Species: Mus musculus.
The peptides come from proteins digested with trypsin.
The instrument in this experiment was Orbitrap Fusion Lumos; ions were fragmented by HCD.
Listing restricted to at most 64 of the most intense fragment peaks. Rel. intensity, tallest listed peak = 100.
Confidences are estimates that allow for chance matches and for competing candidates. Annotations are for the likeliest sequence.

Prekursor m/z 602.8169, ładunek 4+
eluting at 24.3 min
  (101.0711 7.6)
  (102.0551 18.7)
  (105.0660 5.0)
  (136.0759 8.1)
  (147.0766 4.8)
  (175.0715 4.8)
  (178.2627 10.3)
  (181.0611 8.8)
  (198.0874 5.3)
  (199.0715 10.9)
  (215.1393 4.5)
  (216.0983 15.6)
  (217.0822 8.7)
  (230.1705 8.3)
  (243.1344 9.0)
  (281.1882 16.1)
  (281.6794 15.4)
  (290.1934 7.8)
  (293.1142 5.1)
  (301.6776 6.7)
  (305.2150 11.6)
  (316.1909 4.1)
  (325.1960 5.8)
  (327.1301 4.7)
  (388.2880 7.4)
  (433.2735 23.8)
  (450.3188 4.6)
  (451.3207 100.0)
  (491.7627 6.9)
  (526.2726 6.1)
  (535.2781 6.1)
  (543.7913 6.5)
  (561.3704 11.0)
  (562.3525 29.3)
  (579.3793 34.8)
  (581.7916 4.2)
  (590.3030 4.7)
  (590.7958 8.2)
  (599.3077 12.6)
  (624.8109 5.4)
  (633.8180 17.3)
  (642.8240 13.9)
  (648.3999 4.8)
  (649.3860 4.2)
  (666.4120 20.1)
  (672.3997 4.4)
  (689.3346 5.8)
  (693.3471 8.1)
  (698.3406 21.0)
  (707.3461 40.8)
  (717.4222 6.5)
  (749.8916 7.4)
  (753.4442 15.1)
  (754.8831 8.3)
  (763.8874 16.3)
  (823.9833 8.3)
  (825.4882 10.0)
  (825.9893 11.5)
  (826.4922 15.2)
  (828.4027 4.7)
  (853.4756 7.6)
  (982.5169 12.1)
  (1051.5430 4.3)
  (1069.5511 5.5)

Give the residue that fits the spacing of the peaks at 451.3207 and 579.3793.
The spacing of 128.0586 matches glutamine (Q), whose residue mass is 128.0586.

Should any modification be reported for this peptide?
Yes, list a TMTpro tag on K2 and a TMTpro tag on K15.

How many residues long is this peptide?
15 amino acid residues.

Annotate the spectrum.
451.3207 is y1 +K[TMTpro] | 579.3793 is y2 +Q | 290.1934 is y2++ | 666.4120 is y3 +S | 753.4442 is y4 +S | 561.3704 is b2 +QK[TMTpro] | 281.1882 is b2++ | 853.4756 is b4 +YE | 982.5169 is b5 +E | 491.7627 is b5++ | 1069.5511 is b6 +S | 535.2781 is b6++ | 599.3077 is b7++ +Q | 642.8240 is b8++ +S | 707.3461 is b9++ +E | 763.8874 is b10++ +L | 828.4027 is b11++ +E | 562.3525 is y2-NH3 | 281.6794 is y2-NH3++ | 648.3999 is y3-H2O | 649.3860 is y3-NH3 | 325.1960 is y3-NH3++ | 1051.5430 is b6-H2O | 526.2726 is b6-H2O++ | 590.3030 is b7-H2O++ | 590.7958 is b7-NH3++ | 633.8180 is b8-H2O++ | 698.3406 is b9-H2O++ | 754.8831 is b10-H2O++ | 101.0711 is a1 | 147.0766 is int(SS-CO) | 175.0715 is int(SS) | 198.0874 is int(SQ-H2O) | 199.0715 is int(ES-H2O) | 215.1393 is int(EL-CO) | 216.0983 is int(SQ) | 217.0822 is int(ES) | 243.1344 is int(EL) | 293.1142 is int(YE) | 102.0551 is immonium E | 136.0759 is immonium Y | 305.2150 is tag ion

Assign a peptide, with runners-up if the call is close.
QK[TMTpro]YEESQSELESSQK[TMTpro] (prob. 95%)

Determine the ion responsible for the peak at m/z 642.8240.
Assignment for m/z 642.8240: b8++, i.e. the first 8 residues (QKYEESQS), charge 2+.

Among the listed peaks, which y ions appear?
y1, y2, y3 and y4.